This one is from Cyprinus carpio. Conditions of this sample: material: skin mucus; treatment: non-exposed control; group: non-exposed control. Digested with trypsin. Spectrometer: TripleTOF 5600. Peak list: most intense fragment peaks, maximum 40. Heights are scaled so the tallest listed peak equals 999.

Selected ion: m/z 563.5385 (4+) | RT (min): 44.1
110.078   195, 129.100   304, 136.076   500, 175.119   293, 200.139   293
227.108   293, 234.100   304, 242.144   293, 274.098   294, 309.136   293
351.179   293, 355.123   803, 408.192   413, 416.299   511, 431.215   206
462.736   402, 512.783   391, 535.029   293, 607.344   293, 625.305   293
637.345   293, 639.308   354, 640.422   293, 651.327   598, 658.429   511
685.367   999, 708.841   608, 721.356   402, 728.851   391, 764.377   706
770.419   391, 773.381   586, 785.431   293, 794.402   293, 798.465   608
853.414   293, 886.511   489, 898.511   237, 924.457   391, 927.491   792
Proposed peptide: GGHGVAKVEDYTLPAYFDRR
Confidence in the match: very likely, 90%
Chemical formula: C101H151N29O30
Monoisotopic mass: 2250.1182 Da
Cleavages seen: 7 of 19
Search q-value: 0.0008
Stretches of unproven order: G1-G4, A6-V8, Y11-L13, P14-R19
Fragment assignments: Y immonium at 136.076; y1 at 175.119; b3-H2O at 234.100; b4 at 309.136; b5 at 408.192; y7++ at 462.736; y10++ at 651.327; y11++ at 708.841; y12-H2O++ at 764.377; y12++ at 773.381; y7 at 924.457